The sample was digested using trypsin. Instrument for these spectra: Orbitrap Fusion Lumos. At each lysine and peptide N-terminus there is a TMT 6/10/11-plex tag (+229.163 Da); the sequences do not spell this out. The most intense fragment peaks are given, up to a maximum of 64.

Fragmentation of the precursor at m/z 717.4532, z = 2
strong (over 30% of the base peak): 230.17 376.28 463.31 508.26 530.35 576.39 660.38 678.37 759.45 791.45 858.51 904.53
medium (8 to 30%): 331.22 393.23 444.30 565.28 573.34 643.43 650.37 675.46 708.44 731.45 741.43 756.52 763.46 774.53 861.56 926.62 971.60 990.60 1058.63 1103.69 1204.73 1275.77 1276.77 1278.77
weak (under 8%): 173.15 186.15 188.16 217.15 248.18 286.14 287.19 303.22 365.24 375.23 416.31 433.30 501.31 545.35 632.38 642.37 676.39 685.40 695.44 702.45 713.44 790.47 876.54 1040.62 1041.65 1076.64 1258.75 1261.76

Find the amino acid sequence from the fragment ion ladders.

The neutral mass is 1432.892 Da for the 2+ precursor at m/z 717.4532.

y series, C-terminal end first, starting from the mass of water plus a proton (19.018):
y1 376.28: +357.26 = K(+229.16)
y2 463.31: +87.03 = S
y3 576.39: +113.08 = L/I
y4 675.46: +99.07 = V
y5 774.53: +99.07 = V
y6 861.56: +87.03 = S
y7 990.60: +129.04 = E
y8 1103.69: +113.09 = L/I
Gap between the last y ion and the whole peptide (MH+): 330.21 = T with the terminal +229.16

b series, reading in from the N-terminus, initial value a proton (1.007):
b1 331.22: +330.21 = T with the terminal +229.16
b2 444.30: +113.08 = L/I
b3 573.34: +129.04 = E
b4 660.38: +87.04 = S
b5 759.45: +99.07 = V
b6 858.51: +99.06 = V
b7 971.60: +113.09 = L/I
b8 1058.63: +87.03 = S
The whole peptide (MH+ - H2O) lies 357.26 above the last b ion, matching K(+229.16)

Match = TLESVVLSK, mass (calc.) = 1432.891 Da. Caveat: nothing in these steps tells L from I.

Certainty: 99%
Matched peaks: 230.17 tag ion; 303.22 a1; 331.22 b1; 376.28 y1; 416.31 a2; 444.30 b2; 463.31 y2; 545.35 a3; 573.34 b3; 576.39 y3; 632.38 a4; 642.37 b4-H2O; 660.38 b4; 675.46 y4; 708.44 precursor-H2O^2; 731.45 a5; 741.43 b5-H2O; 756.52 y5-H2O; 759.45 b5; 774.53 y5; 858.51 b6; 861.56 y6; 971.60 b7; 990.60 y7; 1040.62 b8-H2O; 1058.63 b8; 1103.69 y8